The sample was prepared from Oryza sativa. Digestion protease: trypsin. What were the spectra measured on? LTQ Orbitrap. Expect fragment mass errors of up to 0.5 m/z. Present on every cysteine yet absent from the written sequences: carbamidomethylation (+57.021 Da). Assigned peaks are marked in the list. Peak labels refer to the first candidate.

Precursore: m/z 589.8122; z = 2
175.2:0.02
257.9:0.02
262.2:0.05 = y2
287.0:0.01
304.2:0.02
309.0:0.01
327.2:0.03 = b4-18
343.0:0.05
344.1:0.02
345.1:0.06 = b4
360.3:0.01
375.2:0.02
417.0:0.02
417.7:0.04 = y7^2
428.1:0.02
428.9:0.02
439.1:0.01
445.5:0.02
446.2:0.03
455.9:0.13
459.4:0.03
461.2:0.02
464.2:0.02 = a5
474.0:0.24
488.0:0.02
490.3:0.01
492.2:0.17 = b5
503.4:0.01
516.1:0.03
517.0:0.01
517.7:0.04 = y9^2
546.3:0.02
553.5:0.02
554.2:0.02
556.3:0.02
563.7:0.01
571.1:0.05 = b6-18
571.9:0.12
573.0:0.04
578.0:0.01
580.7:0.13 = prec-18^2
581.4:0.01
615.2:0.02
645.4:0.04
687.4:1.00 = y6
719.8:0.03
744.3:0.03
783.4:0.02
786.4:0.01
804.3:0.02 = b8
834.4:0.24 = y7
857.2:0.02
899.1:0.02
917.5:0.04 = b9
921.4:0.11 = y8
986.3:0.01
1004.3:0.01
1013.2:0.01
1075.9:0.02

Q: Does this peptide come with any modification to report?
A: Modifications to report: none.

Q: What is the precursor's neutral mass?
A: A neutral mass of 1177.610 Da follows from (m/z − 1.00728) × 2.

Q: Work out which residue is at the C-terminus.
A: Arginine [R].

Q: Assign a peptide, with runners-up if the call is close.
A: GSLSFPSQISR
Reliability: confident, 99%
Other possibilities: none in contention

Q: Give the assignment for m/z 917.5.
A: The peak at m/z 917.5 belongs to b9, i.e. the first 9 residues (GSLSFPSQI), charge 1+.

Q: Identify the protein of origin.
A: Peptidase A1 domain-containing protein (OsJ_02481, A2ZV28), residues 278 to 288 (other genes whose proteins hold it: 1).

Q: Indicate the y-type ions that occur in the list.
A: y2, y6, y7, y8 and y9.

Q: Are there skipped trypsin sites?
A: No site was missed.